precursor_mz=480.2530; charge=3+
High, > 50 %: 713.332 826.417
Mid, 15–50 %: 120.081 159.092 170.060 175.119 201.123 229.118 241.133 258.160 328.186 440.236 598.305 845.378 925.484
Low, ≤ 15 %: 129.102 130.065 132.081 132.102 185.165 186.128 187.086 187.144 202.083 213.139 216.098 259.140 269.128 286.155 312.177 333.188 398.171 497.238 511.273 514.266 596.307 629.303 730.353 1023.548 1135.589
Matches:
1) WVEVVIDSAQHR | high, 99%
Elemental formula: C64H99N19O19 | Mass error: +0.5 ppm | Explained intensity: 65% | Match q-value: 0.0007 | Species: Candidatus Nitrosocaldus | Termini: one end was not made by the enzyme
Peaks accounted for:
y6 713.332
y7 826.417
y5 598.305
a2 258.160
W immonium 159.092
int VE 229.118
int VE-CO 201.123
y8 925.484
y1 175.119
int VEV 328.186
y3 440.236
b2 286.155
y4 511.273
y10-H2O 1135.589
y2 312.177
b4 514.266

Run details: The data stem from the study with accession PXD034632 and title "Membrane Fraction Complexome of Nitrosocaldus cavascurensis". The sample analysed here came from Candidatus Nitrosocaldus cavascurensis. Recorded for this sample: material: cell membrane fraction; medium: freshwater medium with 1 mM ammonium chloride and 1 mM pyruvate; setting: bioreactor batch culture at 68 °C, pH 7.0; extract: n-dodecyl-beta-D-maltoside solubilized membrane proteins, blue-native PAGE gel bands. The sample was digested using trypsin. The instrument used was Q Exactive HF. Charge deconvolution was applied to those fragments whose charge was readable.